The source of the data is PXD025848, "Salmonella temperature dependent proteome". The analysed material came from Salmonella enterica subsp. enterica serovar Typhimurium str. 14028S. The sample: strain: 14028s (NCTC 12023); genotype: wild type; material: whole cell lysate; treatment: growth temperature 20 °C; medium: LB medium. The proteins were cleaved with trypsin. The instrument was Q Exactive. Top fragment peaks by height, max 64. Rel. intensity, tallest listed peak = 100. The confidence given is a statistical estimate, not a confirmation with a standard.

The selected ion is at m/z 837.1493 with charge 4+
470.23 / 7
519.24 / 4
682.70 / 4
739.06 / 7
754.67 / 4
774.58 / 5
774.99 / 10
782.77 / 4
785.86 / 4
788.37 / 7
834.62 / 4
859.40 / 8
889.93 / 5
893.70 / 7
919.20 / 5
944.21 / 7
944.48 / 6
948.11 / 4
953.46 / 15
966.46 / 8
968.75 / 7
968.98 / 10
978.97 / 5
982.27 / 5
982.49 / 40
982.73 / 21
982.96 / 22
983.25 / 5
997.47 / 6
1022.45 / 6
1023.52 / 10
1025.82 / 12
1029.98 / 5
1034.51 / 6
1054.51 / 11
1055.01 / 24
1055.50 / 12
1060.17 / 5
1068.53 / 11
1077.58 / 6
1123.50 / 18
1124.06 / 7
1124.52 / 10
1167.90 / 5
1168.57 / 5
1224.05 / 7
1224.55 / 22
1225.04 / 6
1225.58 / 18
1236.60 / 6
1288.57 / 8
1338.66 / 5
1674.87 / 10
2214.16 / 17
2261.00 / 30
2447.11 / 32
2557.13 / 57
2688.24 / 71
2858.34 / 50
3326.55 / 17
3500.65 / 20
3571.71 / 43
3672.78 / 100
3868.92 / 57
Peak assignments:
y4	519.24
y17++	1029.98
y19	2261.00
y21	2447.11
y21++	1224.05
y23	2688.24
y25	2858.34
y25+++	953.46
y22-H2O	2557.13
b5-H2O	470.23
What it could be:
  GLTSEGLIQSVSDQHDAILSDYERPDDEQK - 0.60
  something unlisted - 0.40
Precursor neutral mass: 3344.568 Da